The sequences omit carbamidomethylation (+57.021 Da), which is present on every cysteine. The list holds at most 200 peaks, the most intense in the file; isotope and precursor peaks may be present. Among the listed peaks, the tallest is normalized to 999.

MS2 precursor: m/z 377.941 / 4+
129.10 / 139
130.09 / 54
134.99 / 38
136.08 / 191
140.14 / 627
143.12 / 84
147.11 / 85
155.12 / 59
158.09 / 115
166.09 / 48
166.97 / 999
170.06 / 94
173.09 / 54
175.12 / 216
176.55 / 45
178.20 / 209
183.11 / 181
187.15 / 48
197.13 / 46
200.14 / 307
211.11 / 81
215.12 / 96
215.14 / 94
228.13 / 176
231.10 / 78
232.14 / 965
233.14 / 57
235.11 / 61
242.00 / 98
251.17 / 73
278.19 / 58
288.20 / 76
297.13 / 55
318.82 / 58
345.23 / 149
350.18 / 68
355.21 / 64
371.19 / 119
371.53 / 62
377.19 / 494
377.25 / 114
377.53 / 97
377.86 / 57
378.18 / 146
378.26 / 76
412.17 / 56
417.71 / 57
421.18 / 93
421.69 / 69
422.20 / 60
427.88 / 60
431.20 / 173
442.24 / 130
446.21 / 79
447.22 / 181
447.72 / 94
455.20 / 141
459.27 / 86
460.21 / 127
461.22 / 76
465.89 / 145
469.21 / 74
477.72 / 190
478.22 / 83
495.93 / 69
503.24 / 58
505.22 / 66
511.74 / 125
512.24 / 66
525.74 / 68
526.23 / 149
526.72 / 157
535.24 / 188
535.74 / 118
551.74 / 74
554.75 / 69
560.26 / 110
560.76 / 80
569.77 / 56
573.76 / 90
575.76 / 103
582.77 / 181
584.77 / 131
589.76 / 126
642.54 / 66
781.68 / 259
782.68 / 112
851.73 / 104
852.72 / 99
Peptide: LNLVDLAGSENIGR with a calcium ion in place of two protons (+37.947 Da) (unlocalised)
How sure: fairly confident, 90%
Protein: Kinesin-like protein KIF11 (KIF11, P52732)
Residues: 261-274
Organism: Homo sapiens
Explained peaks: 175.12 = y1+, 232.14 = y2+, 345.23 = y3+, 459.27 = y4+, 421.18 = y8++, 477.72 = y9++, 535.24 = y10++, 584.77 = y11++, 228.13 = b2+, 158.09 = y1-NH3+, 215.12 = y2-NH3+, 442.24 = y4-NH3+, 412.17 = y8-H2O++, 469.21 = y9-NH3++, 526.23 = y10-H2O++, 526.72 = y10-NH3++, 575.76 = y11-H2O++, 211.11 = b2-NH3+, 200.14 = a2+, 233.14 = y2+ iso1, 478.22 = y9++ iso1, 535.74 = y10++ iso1

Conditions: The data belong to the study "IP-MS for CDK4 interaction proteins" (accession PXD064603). In terms of species, the sample is from Homo sapiens. Experimental condition: strain: HEK-293T; material: cells; genotype: Flag empty vector; treatment: anti-Flag immunoprecipitation; time: 48 h after transfection; extract: Flag M2-agarose pull-down, SDS-PAGE. Protease for the digest: trypsin. The instrument was Orbitrap Fusion Lumos, and the fragmentation method was HCD.